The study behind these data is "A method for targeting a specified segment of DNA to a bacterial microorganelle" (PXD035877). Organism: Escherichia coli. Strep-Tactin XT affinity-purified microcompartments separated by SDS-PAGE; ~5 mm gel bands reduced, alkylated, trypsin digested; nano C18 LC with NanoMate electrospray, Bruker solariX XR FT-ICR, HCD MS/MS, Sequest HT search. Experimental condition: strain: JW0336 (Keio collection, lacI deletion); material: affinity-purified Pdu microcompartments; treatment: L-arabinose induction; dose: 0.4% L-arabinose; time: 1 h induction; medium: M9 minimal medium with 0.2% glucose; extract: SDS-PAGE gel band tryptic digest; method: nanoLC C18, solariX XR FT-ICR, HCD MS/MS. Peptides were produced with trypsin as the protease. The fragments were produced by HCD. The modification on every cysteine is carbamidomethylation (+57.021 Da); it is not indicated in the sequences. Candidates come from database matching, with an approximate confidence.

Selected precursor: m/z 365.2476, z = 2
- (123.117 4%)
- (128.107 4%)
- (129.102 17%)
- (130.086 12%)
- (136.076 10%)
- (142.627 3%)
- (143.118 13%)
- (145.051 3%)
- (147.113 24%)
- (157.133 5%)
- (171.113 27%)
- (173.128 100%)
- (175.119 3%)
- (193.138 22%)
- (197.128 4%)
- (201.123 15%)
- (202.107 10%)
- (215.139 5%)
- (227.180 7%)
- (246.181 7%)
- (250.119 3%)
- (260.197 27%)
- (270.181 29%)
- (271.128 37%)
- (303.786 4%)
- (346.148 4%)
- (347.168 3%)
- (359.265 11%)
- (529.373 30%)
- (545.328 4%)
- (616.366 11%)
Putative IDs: {"SLAVVIK": "90%"}
Molecular formula: C34H64N8O9; Monoisotopic mass: 728.4796 Da; Error: +1.4 ppm; Share of listed intensity explained: 66%; Cleavages seen: 4 of 6; Protein's organism: Escherichia coli; Measured neutral mass: 728.481 Da; Stretches of unproven order: S1-L2, A3-V4
Ion assignments: 129.102: y1-H2O, 130.086: y1-NH3, 143.118: int. AV-CO, 147.113: y1, 171.113: int. AV, 173.128: a2, 201.123: b2, 260.197: y2, 270.181: int. AVV, 359.265: y3, 529.373: y5